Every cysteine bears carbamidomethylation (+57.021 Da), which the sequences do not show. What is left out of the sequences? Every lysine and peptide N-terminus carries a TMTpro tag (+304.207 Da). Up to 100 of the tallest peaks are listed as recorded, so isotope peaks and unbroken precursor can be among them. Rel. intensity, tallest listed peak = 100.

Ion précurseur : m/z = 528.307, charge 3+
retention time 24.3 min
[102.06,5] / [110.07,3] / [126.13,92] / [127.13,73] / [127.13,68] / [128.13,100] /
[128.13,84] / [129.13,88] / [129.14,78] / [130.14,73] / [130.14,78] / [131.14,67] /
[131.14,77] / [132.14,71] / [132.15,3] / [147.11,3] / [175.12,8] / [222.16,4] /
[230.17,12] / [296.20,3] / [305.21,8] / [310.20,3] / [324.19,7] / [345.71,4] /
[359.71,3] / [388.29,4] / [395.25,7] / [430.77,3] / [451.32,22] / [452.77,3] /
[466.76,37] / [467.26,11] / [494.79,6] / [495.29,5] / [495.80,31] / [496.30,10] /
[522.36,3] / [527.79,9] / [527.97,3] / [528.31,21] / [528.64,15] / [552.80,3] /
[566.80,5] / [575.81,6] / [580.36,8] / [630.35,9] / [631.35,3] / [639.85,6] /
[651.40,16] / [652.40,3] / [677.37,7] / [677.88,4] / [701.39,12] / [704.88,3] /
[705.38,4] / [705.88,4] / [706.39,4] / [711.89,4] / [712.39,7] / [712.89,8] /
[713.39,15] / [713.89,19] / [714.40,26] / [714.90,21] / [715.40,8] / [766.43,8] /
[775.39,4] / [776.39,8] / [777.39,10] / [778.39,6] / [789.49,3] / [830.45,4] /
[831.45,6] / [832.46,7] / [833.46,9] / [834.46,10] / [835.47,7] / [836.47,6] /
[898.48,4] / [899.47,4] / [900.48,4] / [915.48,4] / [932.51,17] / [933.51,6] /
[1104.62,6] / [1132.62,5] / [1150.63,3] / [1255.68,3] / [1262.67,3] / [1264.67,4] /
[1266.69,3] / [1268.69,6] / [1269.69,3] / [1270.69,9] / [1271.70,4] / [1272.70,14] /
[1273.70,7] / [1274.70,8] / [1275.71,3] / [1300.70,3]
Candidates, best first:
1) RGEAVDAEK | 0.99
PTMs: only the fixed ones; Calculated mass: 1581.8972 Da; Backbone bonds with an ion: 6 of 8; Precursor neutral mass: 1581.899 Da
Ion assignments: 102.06 (imm(E)), 126.13 (reporter), 127.13 (reporter), 127.13 (reporter), 128.13 (reporter), 128.13 (reporter), 129.13 (reporter), 129.14 (reporter), 130.14 (reporter), 130.14 (reporter), 131.14 (reporter), 131.14 (reporter), 132.14 (reporter), 132.15 (reporter), 305.21 (intact tag), 324.19 (b3 2+), 359.71 (b4 2+), 451.32 (y1), 466.76 (b6 2+), 467.26 (b6 2+ M+1), 528.31 (precursor 3+), 528.64 (precursor 3+ M+1), 552.80 (y8-H2O 2+), 566.80 (b8 2+), 580.36 (y2), 630.35 (b3-NH3), 631.35 (b3-NH3 M+1), 651.40 (y3), 652.40 (y3 M+1), 701.39 (b4-NH3), 766.43 (y4), 915.48 (b6-NH3), 932.51 (b6), 933.51 (b6 M+1)

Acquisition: This sample is of Arabidopsis thaliana origin. The study asks how autophagy contributes to acquired thermotolerance in Arabidopsis lacking the HSP70 co-chaperone FES1a. atg7 and atg7 fes1a seedlings were heat-acclimated, exposed to lethal heat stress and allowed to recover for 24 h, with unstressed seedlings as controls, in three biological replicates. Proteomes were compared by TMT quantitative proteomics. Conditions of this sample: material: seedlings; medium: MS solid medium. Enzyme used for proteolysis: trypsin. Precursors were fragmented using HCD; instrument: Q Exactive HF.